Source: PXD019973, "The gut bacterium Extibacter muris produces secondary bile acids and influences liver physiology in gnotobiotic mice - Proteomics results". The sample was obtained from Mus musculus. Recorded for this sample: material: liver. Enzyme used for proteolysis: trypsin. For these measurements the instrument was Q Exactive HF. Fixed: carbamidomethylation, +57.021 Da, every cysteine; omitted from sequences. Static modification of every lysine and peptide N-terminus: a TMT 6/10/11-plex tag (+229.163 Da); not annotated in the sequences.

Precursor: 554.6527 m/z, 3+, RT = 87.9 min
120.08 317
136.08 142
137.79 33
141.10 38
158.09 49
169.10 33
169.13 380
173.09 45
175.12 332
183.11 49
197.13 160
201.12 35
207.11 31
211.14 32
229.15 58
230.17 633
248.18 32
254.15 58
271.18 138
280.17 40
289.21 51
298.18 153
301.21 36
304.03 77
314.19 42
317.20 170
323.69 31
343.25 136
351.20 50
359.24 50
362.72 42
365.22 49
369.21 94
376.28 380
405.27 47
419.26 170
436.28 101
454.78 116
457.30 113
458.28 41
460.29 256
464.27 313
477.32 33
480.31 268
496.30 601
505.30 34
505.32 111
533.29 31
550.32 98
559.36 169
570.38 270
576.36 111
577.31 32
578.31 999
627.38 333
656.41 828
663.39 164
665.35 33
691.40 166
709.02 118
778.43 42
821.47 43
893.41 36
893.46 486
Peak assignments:
175.12: y1
359.24: y3
460.29: y4
559.36: y5
656.41: y6
317.20: b1
464.27: b2
578.31: b3
691.40: b4
778.43: b5
893.46: b6
158.09: y1-NH3
271.18: y2-NH3
289.21: a1
436.28: a2
550.32: a3
169.13: int PV-CO
173.09: int TA
183.11: int IS-H2O
197.13: int PV
201.12: int IS
211.14: int IP
280.17: int PVT-H2O
298.18: int PVT
369.21: int PVTA
120.08: imm(F)
230.17: whole tag
ID: SFNISDIPVTAIR (confidence 0.99)
Mods: only the fixed ones
Formula: C72[13C]4H125N18[15N]O22
Monoisotopic mass: 1660.9351 Da
Error: +0.7 ppm
Bond coverage: 11 of 12
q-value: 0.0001
Organism: Mus musculus
Neutral mass: 1660.936 Da
Residues whose order the peaks leave open: A11-I12